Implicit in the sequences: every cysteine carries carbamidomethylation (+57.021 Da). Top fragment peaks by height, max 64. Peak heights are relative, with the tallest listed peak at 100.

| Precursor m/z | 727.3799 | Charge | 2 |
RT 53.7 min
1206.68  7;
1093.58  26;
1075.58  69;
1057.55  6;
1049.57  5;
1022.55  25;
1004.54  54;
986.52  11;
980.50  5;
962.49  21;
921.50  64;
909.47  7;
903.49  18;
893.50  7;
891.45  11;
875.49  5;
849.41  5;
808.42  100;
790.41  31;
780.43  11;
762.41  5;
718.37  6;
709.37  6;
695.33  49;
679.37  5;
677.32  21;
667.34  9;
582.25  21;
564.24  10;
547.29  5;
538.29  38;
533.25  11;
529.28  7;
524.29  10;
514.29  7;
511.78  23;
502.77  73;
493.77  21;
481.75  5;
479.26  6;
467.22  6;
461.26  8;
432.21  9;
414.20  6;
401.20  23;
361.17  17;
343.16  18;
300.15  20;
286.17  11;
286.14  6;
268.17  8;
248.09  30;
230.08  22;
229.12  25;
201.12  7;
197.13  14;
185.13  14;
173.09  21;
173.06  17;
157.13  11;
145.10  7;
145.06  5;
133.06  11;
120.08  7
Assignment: ETVHDLLLTALDGG (0.99)
Modified residues: none
Formula: C63H104N16O23
Calculated monoisotopic mass: 1452.7460 Da
Precursor error: -0.5 ppm
Explained intensity: 86%
Cleavages seen: 9 of 13
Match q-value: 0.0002
Measured neutral mass: 1452.745 Da
Stretches of unproven order: E1-H4
Annotated peaks:
1206.68  7 <b(11)>;
1093.58  26 <b(10)>;
1075.58  69 <b(10)-H2O>;
1057.55  6 <n/a>;
1049.57  5 <n/a>;
1022.55  25 <b(9)>;
1004.54  54 <b(9)-H2O>;
986.52  11 <n/a>;
980.50  5 <n/a>;
962.49  21 <n/a>;
921.50  64 <b(8)>;
909.47  7 <n/a>;
903.49  18 <b(8)-H2O>;
893.50  7 <a(8)>;
891.45  11 <n/a>;
875.49  5 <n/a>;
849.41  5 <n/a>;
808.42  100 <b(7)>;
790.41  31 <b(7)-H2O>;
780.43  11 <a(7)>;
762.41  5 <n/a>;
718.37  6 <precursor-H2O^2>;
709.37  6 <n/a>;
695.33  49 <b(6)>;
679.37  5 <n/a>;
677.32  21 <b(6)-H2O>;
667.34  9 <a(6)>;
582.25  21 <b(5)>;
564.24  10 <b(5)-H2O>;
547.29  5 <b(10)^2>;
538.29  38 <b(10)-H2O^2>;
533.25  11 <y(6)>;
529.28  7 <n/a>;
524.29  10 <n/a>;
514.29  7 <n/a>;
511.78  23 <b(9)^2>;
502.77  73 <b(9)-H2O^2>;
493.77  21 <n/a>;
481.75  5 <n/a>;
479.26  6 <internal HDLL>;
467.22  6 <b(4)>;
461.26  8 <b(8)^2>;
432.21  9 <y(5)>;
414.20  6 <y(5)-H2O>;
401.20  23 <internal TALD>;
361.17  17 <y(4)>;
343.16  18 <y(4)-H2O>;
300.15  20 <internal ALD>;
286.17  11 <internal LTA>;
286.14  6 <internal LDG>;
268.17  8 <internal LTA-H2O>;
248.09  30 <y(3)>;
230.08  22 <y(3)-H2O>;
229.12  25 <internal DL>;
201.12  7 <internal TV>;
197.13  14 <n/a>;
185.13  14 <internal AL>;
173.09  21 <internal TA>;
173.06  17 <internal DG>;
157.13  11 <internal AL-CO>;
145.10  7 <internal TA-CO>;
145.06  5 <internal DG-CO>;
133.06  11 <y(2)>;
120.08  7 <n/a>

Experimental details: Experimental condition: run type: standard; material: synthetic tryptic peptide pool. The instrument was Orbitrap Fusion ETD, and the fragmentation method was HCD. The peptides are synthetic standards.